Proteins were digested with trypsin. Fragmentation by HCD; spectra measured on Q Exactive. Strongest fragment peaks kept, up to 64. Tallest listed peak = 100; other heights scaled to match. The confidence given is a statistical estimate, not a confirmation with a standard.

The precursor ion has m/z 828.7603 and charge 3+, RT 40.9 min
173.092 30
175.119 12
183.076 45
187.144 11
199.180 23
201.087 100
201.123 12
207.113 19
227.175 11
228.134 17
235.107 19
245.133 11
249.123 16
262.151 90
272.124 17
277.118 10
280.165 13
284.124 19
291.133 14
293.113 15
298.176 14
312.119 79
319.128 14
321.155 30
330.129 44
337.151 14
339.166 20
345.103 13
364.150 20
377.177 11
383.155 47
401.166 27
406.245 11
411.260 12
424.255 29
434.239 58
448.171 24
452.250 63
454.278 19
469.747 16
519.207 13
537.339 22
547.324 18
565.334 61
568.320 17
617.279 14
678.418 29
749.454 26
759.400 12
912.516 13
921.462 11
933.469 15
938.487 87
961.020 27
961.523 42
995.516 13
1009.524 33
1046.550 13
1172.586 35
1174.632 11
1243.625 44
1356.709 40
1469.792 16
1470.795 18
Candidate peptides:
1. EAEAYPGPSLIIAYAPC(cam)INHGIK [50%]
2. EAEAYPGPSLIIAYAPC(cam)INHGLK [50%]
The sequence fits with Ile and with Leu.
Precursor neutral mass: 2483.259 Da
Matched peaks for the first candidate: 173.092 a2, 183.076 b2-H2O, 199.180 int LI-CO, 201.087 b2, 201.123 int SL, 207.113 int AY-CO, 227.175 int LI, 228.134 int IN, 235.107 int AY, 272.124 int AEA, 280.165 int PSL-H2O, 298.176 int PSL, 312.119 b3-H2O, 330.129 b3, 339.166 int PGPS, 364.150 int EAY, 383.155 b4-H2O, 401.166 b4, 411.260 int PSLI, 452.250 int PGPSL, 454.278 y4, 469.747 y8++, 565.334 int PGPSLI, 568.320 y5, 921.462 y8-NH3, 938.487 y8, 961.020 y18++, 961.523 y18++ isotope, 1009.524 y9, 1172.586 y10, 1243.625 y11, 1356.709 y12, 1469.792 y13, 1470.795 y13 isotope